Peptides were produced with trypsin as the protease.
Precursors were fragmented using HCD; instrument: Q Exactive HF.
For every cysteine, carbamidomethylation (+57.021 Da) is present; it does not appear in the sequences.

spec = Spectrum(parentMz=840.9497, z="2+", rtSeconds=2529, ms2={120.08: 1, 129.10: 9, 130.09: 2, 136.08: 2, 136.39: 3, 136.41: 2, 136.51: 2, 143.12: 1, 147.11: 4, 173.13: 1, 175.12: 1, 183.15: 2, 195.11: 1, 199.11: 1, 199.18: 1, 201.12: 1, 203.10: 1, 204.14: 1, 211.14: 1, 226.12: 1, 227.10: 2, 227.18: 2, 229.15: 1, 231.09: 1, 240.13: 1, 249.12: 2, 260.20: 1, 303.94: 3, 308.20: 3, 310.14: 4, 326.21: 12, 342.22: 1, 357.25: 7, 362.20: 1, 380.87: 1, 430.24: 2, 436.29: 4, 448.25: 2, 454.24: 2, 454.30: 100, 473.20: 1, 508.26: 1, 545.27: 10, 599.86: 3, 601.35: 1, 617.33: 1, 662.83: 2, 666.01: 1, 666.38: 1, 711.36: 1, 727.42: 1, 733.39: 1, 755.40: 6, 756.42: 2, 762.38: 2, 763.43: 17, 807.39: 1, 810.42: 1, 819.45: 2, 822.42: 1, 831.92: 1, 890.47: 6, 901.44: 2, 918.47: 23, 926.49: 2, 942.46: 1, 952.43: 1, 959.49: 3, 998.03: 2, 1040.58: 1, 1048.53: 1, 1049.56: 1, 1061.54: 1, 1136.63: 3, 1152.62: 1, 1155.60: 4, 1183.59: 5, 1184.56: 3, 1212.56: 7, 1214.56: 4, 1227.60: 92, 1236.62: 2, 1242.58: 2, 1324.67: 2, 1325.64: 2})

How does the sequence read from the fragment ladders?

Precursor record: m/z 840.9497 | charge 2+ | neutral mass 1679.885 Da.

y fragments, read from the C-terminus, starting with one water and one proton (19.018):
y1 147.11: +128.09 = K
y2 260.20: +113.09 = L/I
y3 357.25: +97.05 = P
y4 454.30: +97.05 = P
y6 666.38: +212.08 = perhaps D + P (order unknown)
y7 763.43: +97.05 = P
y8 926.49: +163.06 = Y
y10 1136.63: +210.14 = perhaps L/I + P (order unknown)
From the final y ion to the full peptide (MH+): 544.26 = a gap (residues unknown)

b-ion series, N-terminus onward, starting at 1.007 (a proton):
b2 203.10: +202.09 = perhaps A + M, or T + T (order unknown)
b4 430.24: +227.14 = perhaps A + R, or L/I + N, or Q + V (order unknown)
b5 545.27: +115.03 = D
b7 755.40: +210.13 = perhaps L/I + P (order unknown)
b8 918.47: +163.07 = Y
b? 1227.60: +309.13 = a gap (residues unknown)
b? 1324.67: +97.07 = P
Subtracting water and the last b ion from MH+: 338.21 = a gap (residues unknown)

Partial sequence: [gap 202.09][gap 227.14]D[gap 210.13]YP[gap 212.08]PPLK. L stands for leucine or isoleucine, which have the same mass.

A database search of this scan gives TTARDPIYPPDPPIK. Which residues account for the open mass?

Gap 202.09 -> TT (202.095)
Gap 227.14 -> AR (227.138)
Gap 210.13 -> PI (210.137)
Gap 212.08 -> PD (212.080)
Its calculated mass is 1679.888 Da, and the precursor gives 1679.885.

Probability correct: 99%
Fragment ions: y1-H2O at 129.10; y1-NH3 at 130.09; Y immonium at 136.08; y1 at 147.11; PI-CO internal at 183.15; PP internal at 195.11; b2 at 203.10; PI internal at 211.14; y2 at 260.20; PPI internal at 308.20; PPD internal at 310.14; y3 at 357.25; b4 at 430.24; y4-H2O at 436.29; y4 at 454.30; YPPD internal at 473.20; b9++ at 508.26; b5 at 545.27; y11-H2O++ at 617.33; b12++ at 662.83; y6 at 666.38; b13++ at 711.36; b7 at 755.40; y7 at 763.43; a8 at 890.47; b8-NH3 at 901.44; b8 at 918.47; y8 at 926.49; y10 at 1136.63; b11 at 1227.60; b12 at 1324.67